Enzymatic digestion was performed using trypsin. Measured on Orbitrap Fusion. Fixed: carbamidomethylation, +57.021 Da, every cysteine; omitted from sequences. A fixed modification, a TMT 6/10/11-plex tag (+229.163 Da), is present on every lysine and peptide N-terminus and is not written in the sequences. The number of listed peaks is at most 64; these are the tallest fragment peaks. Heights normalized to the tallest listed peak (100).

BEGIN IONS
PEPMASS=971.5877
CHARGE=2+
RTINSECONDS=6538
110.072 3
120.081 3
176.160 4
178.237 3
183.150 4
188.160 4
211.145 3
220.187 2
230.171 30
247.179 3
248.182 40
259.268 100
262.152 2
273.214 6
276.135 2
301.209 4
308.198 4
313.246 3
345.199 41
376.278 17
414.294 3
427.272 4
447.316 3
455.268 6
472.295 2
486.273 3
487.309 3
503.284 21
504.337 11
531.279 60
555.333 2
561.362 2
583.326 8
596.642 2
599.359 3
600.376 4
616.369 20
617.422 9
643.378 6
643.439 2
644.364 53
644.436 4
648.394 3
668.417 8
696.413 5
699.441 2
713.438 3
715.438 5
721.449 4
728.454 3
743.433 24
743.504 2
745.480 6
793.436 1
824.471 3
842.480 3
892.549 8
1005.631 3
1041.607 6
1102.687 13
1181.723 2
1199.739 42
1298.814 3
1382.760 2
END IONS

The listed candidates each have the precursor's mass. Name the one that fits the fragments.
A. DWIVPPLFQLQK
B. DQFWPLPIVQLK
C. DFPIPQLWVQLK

The peptide is DWIVPPLFQLQK (A). A count of matched b and y ions gives 14 for A, 3 for B and 3 for C.

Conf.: 0.90
Annotated peaks:
376.278: y1
504.337: y2
617.422: y3
745.480: y4
892.549: y5
1005.631: y6
1102.687: y7
1199.739: y8
600.376: y8²⁺
1298.814: y9
345.199: b1
531.279: b2
644.364: b3
743.433: b4
487.309: y2-NH3
728.454: y4-NH3
503.284: a2
616.369: a3
715.438: a4
183.150: int PL-CO
211.145: int PL
276.135: int FQ
308.198: int PPL
455.268: int PPLF
486.273: int PLFQ
583.326: int PPLFQ
599.359: int PLFQL
696.413: int PPLFQL
120.081: imm(F)
230.171: whole tag